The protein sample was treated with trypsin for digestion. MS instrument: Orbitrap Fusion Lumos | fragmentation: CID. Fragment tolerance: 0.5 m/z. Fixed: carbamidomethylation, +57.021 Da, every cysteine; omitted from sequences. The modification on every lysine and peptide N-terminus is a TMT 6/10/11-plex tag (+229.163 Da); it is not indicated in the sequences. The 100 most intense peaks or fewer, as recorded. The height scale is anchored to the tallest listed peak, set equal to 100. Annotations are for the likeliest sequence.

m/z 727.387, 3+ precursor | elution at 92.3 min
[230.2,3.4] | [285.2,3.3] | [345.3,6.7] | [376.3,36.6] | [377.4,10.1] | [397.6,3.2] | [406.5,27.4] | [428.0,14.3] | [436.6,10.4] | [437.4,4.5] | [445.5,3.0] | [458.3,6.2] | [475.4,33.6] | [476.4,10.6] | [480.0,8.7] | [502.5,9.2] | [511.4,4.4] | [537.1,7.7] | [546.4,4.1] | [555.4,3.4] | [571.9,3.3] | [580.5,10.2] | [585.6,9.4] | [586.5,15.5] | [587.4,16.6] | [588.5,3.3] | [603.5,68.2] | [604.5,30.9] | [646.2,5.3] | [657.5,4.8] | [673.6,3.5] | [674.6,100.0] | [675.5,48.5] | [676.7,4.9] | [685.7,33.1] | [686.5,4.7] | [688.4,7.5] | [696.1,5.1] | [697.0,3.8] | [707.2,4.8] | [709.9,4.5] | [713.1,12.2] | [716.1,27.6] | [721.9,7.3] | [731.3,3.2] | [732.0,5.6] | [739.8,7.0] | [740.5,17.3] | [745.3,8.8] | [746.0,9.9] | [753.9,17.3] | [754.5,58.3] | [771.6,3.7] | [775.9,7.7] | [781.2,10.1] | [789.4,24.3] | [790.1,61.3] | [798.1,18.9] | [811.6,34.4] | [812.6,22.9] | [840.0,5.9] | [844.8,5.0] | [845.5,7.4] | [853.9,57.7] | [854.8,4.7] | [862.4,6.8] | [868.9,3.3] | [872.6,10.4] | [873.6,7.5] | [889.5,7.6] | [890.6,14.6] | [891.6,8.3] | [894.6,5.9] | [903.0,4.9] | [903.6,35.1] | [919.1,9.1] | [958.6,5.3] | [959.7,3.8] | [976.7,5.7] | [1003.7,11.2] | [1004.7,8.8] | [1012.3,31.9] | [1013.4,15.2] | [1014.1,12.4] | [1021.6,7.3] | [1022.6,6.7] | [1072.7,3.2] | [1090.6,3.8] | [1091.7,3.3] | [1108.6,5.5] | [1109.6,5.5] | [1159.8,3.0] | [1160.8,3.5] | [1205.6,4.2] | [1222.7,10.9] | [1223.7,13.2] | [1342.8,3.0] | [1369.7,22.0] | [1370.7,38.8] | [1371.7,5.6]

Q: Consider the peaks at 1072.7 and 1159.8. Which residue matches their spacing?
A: The spacing comes out at 87.1. That corresponds to serine (S), residue mass 87.0.

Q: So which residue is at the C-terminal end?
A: The residue is lysine (K).

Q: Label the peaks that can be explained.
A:
674.6	y4
603.5	y3
853.9	b13²⁺
675.5	y4 M+1
376.3	y1
811.6	y5
475.4	y2
685.7	b10²⁺
604.5	y3 M+1
406.5	y5²⁺
789.4	b5 or b12²⁺
812.6	y5 M+1
1369.7	b10
753.9	b11²⁺
587.4	b3
586.5	y3-NH3
890.6	b6
1222.7	b9
476.4	y2 M+1
872.6	b6-H2O
580.5	y8²⁺
377.4	y1 M+1
585.6	y3-H2O
502.5	b7-H2O²⁺
480.0	y6²⁺
891.6	b6 M+1
537.1	y7²⁺
688.4	b4
873.6	b6-H2O M+1
1021.6	b7
345.3	b1
1108.6	b8
958.6	y6
903.0	b14²⁺
511.4	b7²⁺
1205.6	b9-NH3
959.7	y6 M+1
1090.6	b8-H2O
588.5	b3 M+1
1072.7	y7
1159.8	y8

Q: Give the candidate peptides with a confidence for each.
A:
- DIETTTMSNFHAQVK: very strong, 99%

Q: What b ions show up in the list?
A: b1, b3, b4, b6, b7, b8, b9, b10, b11, b13 and b14.

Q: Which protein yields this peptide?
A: Lysine-specific demethylase RSBN1L (RSBN1L, Q6PCB5), residues 436 to 450.